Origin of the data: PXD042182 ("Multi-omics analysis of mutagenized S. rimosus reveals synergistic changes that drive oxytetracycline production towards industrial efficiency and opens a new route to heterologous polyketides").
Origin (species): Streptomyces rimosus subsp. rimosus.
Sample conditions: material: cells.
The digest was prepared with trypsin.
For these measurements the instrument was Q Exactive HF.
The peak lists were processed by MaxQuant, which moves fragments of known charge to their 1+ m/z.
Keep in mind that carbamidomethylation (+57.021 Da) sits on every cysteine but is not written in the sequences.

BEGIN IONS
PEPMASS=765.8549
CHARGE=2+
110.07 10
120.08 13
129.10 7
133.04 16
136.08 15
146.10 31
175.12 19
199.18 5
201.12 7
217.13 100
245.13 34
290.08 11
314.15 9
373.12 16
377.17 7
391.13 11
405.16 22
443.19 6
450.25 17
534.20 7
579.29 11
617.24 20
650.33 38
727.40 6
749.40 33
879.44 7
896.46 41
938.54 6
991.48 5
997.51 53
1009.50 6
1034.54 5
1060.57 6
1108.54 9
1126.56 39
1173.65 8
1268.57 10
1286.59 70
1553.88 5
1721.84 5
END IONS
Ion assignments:
- imm(F), 120.08
- imm(C(cam)), 133.04
- y1, 175.12
- a2, 217.13
- b2, 245.13
- int(CE), 290.08
- int(CET-H2O), 373.12
- a3, 377.17
- int(CET), 391.13
- b3, 405.16
- y3, 450.25
- b4, 534.20
- y4, 579.29
- b5-H2O, 617.24
- y5, 650.33
- y6, 749.40
- y7-NH3, 879.44
- y7, 896.46
- y8, 997.51
- y9-H2O, 1108.54
- y9, 1126.56
- y10-H2O, 1268.57
- y10, 1286.59
Plausible peptides: {"[+26.0157]-AFCETFVAEFQR": "fairly confident"}
Mods: an acetaldehyde adduct on the N-terminus
Error: -1.3 ppm
Matched intensity: 81%
Cleavages seen: 9 of 11
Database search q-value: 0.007
From protein: Cysteine protease YraA (yraA1, A0ABY3YVX8)
Protein positions: 166-177
Protein's organism: Streptomyces rimosus
Measured neutral mass: 1529.695 Da
Residues the ladder does not order: A1-F2, F10-Q11